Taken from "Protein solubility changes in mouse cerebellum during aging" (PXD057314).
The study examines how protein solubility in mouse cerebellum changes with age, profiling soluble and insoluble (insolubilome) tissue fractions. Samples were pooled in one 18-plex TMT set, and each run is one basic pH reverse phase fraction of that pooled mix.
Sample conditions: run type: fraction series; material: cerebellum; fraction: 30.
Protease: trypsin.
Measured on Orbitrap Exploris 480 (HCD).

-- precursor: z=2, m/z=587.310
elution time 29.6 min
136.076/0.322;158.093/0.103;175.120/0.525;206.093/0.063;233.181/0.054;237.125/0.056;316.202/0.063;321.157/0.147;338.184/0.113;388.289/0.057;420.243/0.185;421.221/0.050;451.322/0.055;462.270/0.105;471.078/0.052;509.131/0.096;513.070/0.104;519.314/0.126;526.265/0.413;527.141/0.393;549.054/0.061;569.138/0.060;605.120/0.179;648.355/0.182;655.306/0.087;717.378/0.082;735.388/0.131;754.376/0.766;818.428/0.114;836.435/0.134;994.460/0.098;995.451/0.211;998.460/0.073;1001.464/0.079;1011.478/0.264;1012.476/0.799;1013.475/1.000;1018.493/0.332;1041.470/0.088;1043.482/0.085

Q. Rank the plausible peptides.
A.
* (tmtpro)-DVESTYR, probability 0.99

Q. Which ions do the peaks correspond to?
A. 136.076 [imm Y] | 158.093 [y1-NH3] | 175.120 [y1] | 321.157 [y2-NH3] | 338.184 [y2] | 420.243 [b1] | 421.221 [y3-H2O] | 519.314 [b2] | 526.265 [y4] | 648.355 [b3] | 655.306 [y5] | 717.378 [b4-H2O] | 735.388 [b4] | 754.376 [y6] | 818.428 [b5-H2O] | 836.435 [b5]